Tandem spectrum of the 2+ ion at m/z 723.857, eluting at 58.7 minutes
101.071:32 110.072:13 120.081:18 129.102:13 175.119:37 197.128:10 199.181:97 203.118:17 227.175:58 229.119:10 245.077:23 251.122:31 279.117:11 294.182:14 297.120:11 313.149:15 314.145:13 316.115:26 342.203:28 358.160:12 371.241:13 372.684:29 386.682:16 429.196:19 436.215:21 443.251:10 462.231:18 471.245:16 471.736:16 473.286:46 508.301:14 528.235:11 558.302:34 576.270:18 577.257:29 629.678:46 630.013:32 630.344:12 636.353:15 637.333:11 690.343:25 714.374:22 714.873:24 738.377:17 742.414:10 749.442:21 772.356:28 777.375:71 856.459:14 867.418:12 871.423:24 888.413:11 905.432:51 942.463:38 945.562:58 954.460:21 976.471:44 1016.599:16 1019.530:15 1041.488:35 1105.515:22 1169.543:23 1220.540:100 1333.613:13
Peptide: ILDEAQSLDTADR (very high)
Mods: none; Calculated mass: 1445.6998 Da; Bond coverage: 10 of 12; Protein: Lissencephaly-1 homolog (WBGene00278409, A0A2A6CQT5); Taxon: Pristionchus pacificus; Measured neutral mass: 1445.699 Da; Residues the ladder does not order: T10-D12
Annotation: 101.071 [immonium Q] | 175.119 [y(1)] | 199.181 [a(2)] | 227.175 [b(2)] | 316.115 [internal DEA] | 342.203 [b(3)] | 358.160 [internal LDE] | 429.196 [internal LDEA] | 443.251 [a(4)] | 462.231 [y(4)] | 471.245 [b(4)] | 577.257 [y(5)] | 690.343 [y(6)] | 777.375 [y(7)] | 888.413 [y(8)-NH3] | 905.432 [y(8)] | 976.471 [y(9)] | 1105.515 [y(10)] | 1220.540 [y(11)] | 1333.613 [y(12)]
Likely co-fragmented peptide: FMQSSETADIYR, charge 2, m/z 724.33; its peaks: 279.117 [b(2)] | 637.333 [y(5)] | 738.377 [y(6)] | 867.418 [y(7)] | 954.460 [y(8)] | 1041.488 [y(9)] | 1169.543 [y(10)]

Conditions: Organisms in this study: Caenorhabditis briggsae and Pristionchus pacificus. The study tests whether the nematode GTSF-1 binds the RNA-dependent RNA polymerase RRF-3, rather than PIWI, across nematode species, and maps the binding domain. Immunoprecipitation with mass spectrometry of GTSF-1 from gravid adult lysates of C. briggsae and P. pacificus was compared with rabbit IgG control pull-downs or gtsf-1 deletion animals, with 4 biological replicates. Sample conditions: material: whole animals (gravid adults); genotype: wild type; treatment: IgG control (rabbit IgG); time: adult; extract: immunoprecipitation. The digesting enzyme was trypsin. Instrument: Q Exactive Plus; fragmentation: HCD.